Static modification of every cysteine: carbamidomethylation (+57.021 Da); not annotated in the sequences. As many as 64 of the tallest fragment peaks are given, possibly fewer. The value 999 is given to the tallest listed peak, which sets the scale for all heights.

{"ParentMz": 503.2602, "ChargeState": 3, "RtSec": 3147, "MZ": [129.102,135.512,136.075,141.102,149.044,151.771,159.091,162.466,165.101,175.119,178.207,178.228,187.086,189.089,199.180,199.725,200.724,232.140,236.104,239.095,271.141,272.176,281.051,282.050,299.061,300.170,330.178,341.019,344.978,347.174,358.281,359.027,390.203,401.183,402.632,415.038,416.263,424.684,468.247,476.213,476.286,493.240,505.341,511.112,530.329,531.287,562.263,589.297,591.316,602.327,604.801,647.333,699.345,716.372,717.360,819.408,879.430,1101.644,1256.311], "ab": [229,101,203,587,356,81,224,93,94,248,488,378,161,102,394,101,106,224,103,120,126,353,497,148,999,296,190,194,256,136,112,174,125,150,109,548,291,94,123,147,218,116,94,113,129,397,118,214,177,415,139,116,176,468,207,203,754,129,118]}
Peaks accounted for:
136.075	immonium Y
159.091	immonium W
175.119	y1
272.176	a2
300.170	b2
416.263	y3
493.240	int(SK(+114.04)Y)
531.287	y4
602.327	y5
604.801	y9(2+)
699.345	y6-17
716.372	y6
879.430	y7
Peptide: LWSK(+114.04)YNADQIR
Chance of being right: 99%
Lower-ranked matches: none
PTMs: a diglycine remnant of ubiquitin on K4 | Calculated mass: 1506.7579 Da | Precursor mass error: +0.6 ppm | Explained intensity: 30% | Backbone bonds with an ion: 7 of 10 | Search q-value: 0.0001 | From protein: Ubiquitin-protein ligase E3A (UBE3A, Q05086) | Location: 327-337 | Order not shown by the fragments: L1-W2, S3-K4, Q9-I10

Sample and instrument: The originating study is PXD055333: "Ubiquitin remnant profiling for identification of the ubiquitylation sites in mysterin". Material from Homo sapiens was analysed. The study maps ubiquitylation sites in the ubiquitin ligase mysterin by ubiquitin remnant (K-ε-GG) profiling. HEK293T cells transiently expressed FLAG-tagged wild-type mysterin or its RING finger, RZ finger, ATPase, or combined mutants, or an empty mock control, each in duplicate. The sample: strain: HEK293T; material: cells; genotype: mysterin RING finger and ATPase mutant (H4014N/K2426A/K2775A) overexpression; extract: K-ε-GG ubiquitin remnant peptide enrichment. The peptides come from proteins digested with trypsin. The instrument in this experiment was Orbitrap Fusion Lumos; ions were fragmented by HCD.